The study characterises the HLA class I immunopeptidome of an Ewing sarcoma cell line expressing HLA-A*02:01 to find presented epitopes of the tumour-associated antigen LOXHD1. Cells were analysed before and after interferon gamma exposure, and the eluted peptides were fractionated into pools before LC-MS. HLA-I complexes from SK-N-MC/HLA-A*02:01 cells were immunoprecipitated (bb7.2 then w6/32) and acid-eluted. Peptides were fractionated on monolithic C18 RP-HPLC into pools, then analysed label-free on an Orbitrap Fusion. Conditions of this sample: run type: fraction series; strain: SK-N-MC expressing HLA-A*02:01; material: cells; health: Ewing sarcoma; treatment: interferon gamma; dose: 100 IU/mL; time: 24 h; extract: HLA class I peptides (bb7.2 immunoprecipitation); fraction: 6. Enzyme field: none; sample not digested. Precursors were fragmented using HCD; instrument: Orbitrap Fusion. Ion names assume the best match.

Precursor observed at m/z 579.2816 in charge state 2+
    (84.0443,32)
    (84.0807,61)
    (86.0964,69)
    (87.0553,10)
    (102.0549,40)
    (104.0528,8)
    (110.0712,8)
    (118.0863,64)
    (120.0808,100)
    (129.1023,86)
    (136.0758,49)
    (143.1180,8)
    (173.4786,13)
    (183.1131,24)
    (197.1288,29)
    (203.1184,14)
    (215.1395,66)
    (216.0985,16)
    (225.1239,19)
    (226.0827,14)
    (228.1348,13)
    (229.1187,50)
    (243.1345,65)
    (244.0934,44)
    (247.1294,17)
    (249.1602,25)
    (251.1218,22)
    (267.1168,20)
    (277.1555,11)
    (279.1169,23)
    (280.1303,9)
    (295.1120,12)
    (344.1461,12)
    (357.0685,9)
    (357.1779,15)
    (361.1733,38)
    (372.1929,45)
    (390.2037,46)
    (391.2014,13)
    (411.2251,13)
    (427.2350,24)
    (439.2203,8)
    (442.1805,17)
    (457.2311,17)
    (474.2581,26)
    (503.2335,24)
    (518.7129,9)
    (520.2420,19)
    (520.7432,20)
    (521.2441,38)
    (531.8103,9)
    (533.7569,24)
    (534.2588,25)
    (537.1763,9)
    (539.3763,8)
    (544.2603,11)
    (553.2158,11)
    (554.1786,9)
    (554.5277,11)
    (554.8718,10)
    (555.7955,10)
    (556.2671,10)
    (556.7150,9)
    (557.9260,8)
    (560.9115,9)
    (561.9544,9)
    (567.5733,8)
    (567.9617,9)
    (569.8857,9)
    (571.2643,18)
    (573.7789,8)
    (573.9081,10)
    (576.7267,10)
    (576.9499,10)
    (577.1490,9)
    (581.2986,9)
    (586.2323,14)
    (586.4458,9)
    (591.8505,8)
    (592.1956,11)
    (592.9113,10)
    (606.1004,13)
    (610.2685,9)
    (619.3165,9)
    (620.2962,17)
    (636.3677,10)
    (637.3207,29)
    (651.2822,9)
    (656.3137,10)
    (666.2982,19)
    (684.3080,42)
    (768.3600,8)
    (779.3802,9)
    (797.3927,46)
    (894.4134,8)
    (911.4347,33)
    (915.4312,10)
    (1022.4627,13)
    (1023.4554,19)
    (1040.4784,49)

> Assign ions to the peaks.
y1 +V at 118.0863; y2 +E at 247.1294; y3 +N at 361.1733; y4 +L at 474.2581; y5 +Y at 637.3207; y6 +M at 768.3600; y7 +F at 915.4312; b2 +EL at 243.1345; b3 +F at 390.2037; b4 +M at 521.2441; b5 +Y at 684.3080; b6 +L at 797.3927; b7 +N at 911.4347; b8 +E at 1040.4784; y2-H2O at 229.1187; y3-NH3 at 344.1461; y4-NH3 at 457.2311; y5-H2O at 619.3165; y5-NH3 at 620.2962; b2-H2O at 225.1239; b3-H2O at 372.1929; b4-H2O at 503.2335; b5-H2O at 666.2982; b6-H2O at 779.3802; b7-NH3 at 894.4134; b8-H2O at 1022.4627; b8-NH3 at 1023.4554; a1 at 102.0549; a2 at 215.1395; a5 at 656.3137; int NE-CO at 216.0985; int NE-H2O at 226.0827; int LN at 228.1348; int NE at 244.0934; int YL-CO at 249.1602; int FM-CO at 251.1218; int MY-CO at 267.1168; int YL at 277.1555; int FM at 279.1169; int MY at 295.1120; int LNE at 357.1779; int YLN at 391.2014; int FMY at 442.1805; int YLNE at 520.2420; immonium E-H2O at 84.0443; immonium L/I at 86.0964; immonium N at 87.0553; immonium M at 104.0528; immonium F at 120.0808; immonium Y at 136.0758

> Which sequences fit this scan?
1. ELFMYLNEV (very strong)